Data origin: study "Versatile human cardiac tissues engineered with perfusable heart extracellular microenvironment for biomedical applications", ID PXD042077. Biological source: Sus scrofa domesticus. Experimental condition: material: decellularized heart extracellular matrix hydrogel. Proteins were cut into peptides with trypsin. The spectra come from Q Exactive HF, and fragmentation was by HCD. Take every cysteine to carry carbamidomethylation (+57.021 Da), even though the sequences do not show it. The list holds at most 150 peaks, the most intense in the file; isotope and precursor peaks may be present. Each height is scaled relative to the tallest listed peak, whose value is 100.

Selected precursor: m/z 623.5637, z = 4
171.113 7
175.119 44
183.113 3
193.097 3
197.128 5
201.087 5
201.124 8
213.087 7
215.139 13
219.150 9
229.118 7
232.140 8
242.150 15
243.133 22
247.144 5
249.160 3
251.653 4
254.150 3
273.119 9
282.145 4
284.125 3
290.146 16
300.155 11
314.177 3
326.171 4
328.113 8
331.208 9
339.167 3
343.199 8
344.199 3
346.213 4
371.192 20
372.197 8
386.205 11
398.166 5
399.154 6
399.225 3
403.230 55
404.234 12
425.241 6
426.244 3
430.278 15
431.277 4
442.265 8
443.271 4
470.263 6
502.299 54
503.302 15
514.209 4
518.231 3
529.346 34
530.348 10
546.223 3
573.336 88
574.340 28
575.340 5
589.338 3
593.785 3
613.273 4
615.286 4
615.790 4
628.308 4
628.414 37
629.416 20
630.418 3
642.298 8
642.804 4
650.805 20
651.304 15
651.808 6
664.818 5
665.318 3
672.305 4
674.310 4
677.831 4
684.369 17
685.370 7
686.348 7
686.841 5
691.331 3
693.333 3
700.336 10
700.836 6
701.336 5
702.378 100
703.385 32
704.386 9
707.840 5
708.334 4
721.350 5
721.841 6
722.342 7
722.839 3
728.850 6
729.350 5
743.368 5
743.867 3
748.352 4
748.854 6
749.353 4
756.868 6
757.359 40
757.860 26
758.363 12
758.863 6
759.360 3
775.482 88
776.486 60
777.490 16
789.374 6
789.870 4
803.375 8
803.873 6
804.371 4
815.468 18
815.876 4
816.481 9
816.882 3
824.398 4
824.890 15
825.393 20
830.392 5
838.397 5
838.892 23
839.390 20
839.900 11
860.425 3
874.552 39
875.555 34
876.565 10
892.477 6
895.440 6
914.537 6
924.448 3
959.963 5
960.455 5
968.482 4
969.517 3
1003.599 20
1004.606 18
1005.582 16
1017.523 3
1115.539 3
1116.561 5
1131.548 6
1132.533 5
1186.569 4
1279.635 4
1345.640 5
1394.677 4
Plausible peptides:
1) APN(deam)DFKLHDFNVGGYIEAVLDR	good
PTMs: deamidation on N3
Bonds covered: 17 of 21
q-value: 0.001
Precursor neutral mass: 2490.226 Da
Stretches of unproven order: A1-N3, L7-H8, D9-F10
Peak annotations:
175.119: y1
290.146: y2
403.230: y3
502.299: y4
251.653: y4^2
573.336: y5
702.378: y6
815.468: y7
284.125: b3
399.154: b4
546.223: b5
674.310: b6
924.448: b8
1186.569: b10
593.785: b10^2
650.805: b11^2
700.336: b12^2
728.850: b13^2
757.359: b14^2
838.892: b15^2
895.440: b16^2
959.963: b17^2
273.119: y2-NH3
386.205: y3-NH3
684.369: y6-H2O
399.225: y7-H2O^2
1017.523: y9-H2O
642.298: b11-NH3^2
691.331: b12-H2O^2
748.352: b14-H2O^2
748.854: b14-NH3^2
171.113: internal-AV
201.087: internal-EA
201.124: internal-LD-CO
213.087: internal-PN(deam)
215.139: internal-IE-CO
229.118: internal-LD
243.133: internal-IE
282.145: internal-EAV-H2O
300.155: internal-EAV
328.113: internal-PN(deam)D
514.209: internal-HDFN
404.234: y3 M+1
503.302: y4 M+1
574.340: y5 M+1
575.340: y5 M+2
642.804: b11-NH3^2 M+1
651.304: b11^2 M+1
651.808: b11^2 M+2
685.370: y6-H2O M+1
700.836: b12^2 M+1
701.336: b12^2 M+2
703.385: y6 M+1
704.386: y6 M+2
729.350: b13^2 M+1
749.353: b14-NH3^2 M+1
757.860: b14^2 M+1
758.363: b14^2 M+2
758.863: b14^2 M+3
839.390: b15^2 M+1